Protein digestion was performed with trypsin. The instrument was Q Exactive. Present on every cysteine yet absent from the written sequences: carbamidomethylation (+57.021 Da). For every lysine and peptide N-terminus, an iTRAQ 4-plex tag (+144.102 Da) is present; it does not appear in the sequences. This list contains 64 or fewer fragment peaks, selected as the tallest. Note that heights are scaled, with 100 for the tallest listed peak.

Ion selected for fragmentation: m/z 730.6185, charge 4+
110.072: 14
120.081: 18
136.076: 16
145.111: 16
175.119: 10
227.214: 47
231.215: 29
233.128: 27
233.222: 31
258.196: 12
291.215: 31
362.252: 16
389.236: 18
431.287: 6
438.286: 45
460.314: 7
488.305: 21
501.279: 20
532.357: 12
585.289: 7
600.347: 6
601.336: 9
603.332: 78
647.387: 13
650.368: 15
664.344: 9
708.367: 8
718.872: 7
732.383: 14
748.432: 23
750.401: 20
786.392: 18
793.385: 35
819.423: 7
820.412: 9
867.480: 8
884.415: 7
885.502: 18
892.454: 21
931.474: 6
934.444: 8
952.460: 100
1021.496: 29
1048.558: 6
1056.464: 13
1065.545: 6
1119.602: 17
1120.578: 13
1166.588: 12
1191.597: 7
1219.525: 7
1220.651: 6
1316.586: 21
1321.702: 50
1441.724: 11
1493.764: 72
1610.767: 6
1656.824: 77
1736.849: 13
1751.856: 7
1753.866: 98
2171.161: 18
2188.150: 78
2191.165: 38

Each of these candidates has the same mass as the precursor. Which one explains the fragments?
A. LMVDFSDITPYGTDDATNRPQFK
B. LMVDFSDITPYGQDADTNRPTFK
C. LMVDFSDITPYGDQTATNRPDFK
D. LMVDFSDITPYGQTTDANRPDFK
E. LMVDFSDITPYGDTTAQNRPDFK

E, namely LMVDFSDITPYGDTTAQNRPDFK.

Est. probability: 0.99
Peaks accounted for:
120.081	imm F
136.076	imm Y
145.111	whole tag
258.196	b1
291.215	y1
389.236	b2
438.286	y2
460.314	a3
488.305	b3
585.289	y14(3+)
603.332	b4
650.368	y4
718.872	y11(2+)
732.383	b5-18
750.401	b5
819.423	b6-18
820.412	y13-17(2+)
934.444	b7-18
952.460	b7
1048.558	y7
1065.545	b8
1119.602	y8
1166.588	b9
1220.651	y9
1321.702	y10
1493.764	y12
1656.824	y13
1736.849	y14-17
1753.866	y14